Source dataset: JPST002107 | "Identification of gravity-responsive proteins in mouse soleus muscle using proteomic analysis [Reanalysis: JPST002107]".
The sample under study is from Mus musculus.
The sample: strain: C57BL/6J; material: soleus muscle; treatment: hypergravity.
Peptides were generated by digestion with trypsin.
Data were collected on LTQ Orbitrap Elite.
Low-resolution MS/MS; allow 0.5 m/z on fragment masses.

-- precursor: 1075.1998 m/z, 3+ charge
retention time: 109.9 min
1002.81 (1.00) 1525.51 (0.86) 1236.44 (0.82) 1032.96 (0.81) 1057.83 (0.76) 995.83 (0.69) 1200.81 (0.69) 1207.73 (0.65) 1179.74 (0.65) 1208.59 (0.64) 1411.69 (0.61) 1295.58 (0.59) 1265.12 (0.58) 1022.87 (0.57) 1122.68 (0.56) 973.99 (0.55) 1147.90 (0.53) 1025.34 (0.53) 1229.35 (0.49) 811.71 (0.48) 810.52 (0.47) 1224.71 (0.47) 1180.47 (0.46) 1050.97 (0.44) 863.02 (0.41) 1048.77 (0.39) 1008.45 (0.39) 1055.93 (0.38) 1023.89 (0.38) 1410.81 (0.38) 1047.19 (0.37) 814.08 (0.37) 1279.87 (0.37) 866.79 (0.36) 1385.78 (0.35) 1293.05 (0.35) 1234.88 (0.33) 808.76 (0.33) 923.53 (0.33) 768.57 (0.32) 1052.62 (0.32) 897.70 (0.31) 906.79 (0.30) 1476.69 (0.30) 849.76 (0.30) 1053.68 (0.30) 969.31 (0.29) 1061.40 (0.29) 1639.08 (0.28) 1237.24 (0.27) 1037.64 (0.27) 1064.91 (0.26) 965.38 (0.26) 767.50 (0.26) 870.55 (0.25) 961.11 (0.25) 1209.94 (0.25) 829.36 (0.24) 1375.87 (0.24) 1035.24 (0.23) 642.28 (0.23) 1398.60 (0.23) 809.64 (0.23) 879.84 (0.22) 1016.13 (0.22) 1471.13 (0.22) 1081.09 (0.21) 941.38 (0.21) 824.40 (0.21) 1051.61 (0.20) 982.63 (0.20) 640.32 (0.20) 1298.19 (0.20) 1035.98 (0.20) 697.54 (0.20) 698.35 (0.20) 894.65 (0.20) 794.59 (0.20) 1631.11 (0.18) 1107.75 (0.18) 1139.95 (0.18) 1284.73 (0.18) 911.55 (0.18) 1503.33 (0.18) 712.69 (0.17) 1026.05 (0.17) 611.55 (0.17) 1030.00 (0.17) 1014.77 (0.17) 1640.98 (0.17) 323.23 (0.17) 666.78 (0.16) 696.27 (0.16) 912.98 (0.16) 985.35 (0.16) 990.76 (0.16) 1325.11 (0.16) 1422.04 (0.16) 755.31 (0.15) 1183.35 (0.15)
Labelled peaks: b27^2 (1525.51), y21^2 (1236.44), y16^2 (995.83), b22^2 (1200.81), y9 (1179.74), b23^2 (1265.12), b19^2 (1022.87), y14^2 (866.79), y7 (923.53), y6 (824.40), y8 (1051.61), y5 (696.27)
Match: THTQDAVPLTLGQEFSGYVQQVQYAM[Carbamidomethyl]VR (low); [Carbamidomethyl]-THTQDAVPLTLGQEFSGYVQQVQYAMVR (very low)
Too few site-determining ions to place the modification firmly.